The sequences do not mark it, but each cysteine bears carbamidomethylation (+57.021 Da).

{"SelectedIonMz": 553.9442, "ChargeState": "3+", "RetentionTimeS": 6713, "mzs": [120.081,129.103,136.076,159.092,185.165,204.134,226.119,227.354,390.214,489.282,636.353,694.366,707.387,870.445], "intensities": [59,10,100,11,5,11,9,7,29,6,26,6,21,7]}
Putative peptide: FNDAATGLYAFVWGK
Estimated confidence: 0.90
Alternatives: none
Calculated monoisotopic mass: 1658.8093 Da; Bond coverage: 6 of 14; Species: Paracoccus denitrificans; Precursor neutral mass: 1658.811 Da; Residues whose order the peaks leave open: F1-L8, G14-K15
Interpreted peaks: 120.081 [imm(F)], 129.103 [y1-H2O], 136.076 [imm(Y)], 159.092 [imm(W)], 204.134 [y2], 390.214 [y3], 489.282 [y4], 636.353 [y5], 707.387 [y6], 870.445 [y7]

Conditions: Species sampled: Paracoccus denitrificans PD1222. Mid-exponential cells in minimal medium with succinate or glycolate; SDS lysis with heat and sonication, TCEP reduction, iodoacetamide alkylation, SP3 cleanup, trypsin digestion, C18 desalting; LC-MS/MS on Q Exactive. Recorded for this sample: strain: PD1222; material: cells; time: mid-exponential phase; extract: SDS lysate, tryptic peptides (SP3). For digestion, trypsin was used. What were the spectra measured on? Q Exactive.